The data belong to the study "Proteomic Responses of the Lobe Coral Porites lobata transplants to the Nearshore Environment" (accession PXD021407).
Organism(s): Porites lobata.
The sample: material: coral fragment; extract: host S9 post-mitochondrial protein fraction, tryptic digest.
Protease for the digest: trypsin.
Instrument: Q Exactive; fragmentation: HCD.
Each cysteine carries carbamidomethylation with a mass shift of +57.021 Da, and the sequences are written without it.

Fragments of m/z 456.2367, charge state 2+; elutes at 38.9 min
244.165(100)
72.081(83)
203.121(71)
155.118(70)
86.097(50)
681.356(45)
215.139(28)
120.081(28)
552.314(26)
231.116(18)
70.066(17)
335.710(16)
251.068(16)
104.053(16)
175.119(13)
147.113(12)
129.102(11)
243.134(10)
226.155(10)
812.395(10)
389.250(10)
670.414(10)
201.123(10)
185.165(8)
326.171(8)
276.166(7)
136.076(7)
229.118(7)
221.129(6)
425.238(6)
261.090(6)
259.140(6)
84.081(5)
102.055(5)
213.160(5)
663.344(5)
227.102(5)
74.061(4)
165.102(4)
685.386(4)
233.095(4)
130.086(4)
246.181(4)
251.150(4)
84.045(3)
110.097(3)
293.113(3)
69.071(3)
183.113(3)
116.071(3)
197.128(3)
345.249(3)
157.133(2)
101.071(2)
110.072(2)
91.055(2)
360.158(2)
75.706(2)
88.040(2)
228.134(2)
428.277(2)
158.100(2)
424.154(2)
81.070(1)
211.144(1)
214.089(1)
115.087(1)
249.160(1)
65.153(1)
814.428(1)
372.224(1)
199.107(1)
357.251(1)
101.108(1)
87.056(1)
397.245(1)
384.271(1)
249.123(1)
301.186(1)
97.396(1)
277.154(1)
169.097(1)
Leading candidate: VMEYITR - 0.99
Monoisotopic mass: 910.4582 Da
Matched intensity: 50%
Protein: Clathrin heavy chain (PLOB_00011199, A0ABN8NFW4)
Residues: 1041-1047
Matched peaks:
m/z 72.081: V immonium
m/z 74.061: T immonium
m/z 84.045: E-H2O immonium
m/z 86.097: L/I immonium
m/z 102.055: E immonium
m/z 104.053: M immonium
m/z 136.076: Y immonium
m/z 175.119: y_1
m/z 197.128: internal IT-H2O
m/z 203.121: a_2
m/z 215.139: internal IT
m/z 231.116: b_2
m/z 233.095: internal ME-CO
m/z 249.160: internal YI-CO
m/z 259.140: y_2-NH3
m/z 261.090: internal ME
m/z 276.166: y_2
m/z 277.154: internal YI
m/z 293.113: internal EY
m/z 360.158: b_3
m/z 372.224: y_3-NH3
m/z 389.250: y_3
m/z 424.154: internal MEY
m/z 552.314: y_4
m/z 663.344: y_5-H2O
m/z 681.356: y_5
m/z 812.395: y_6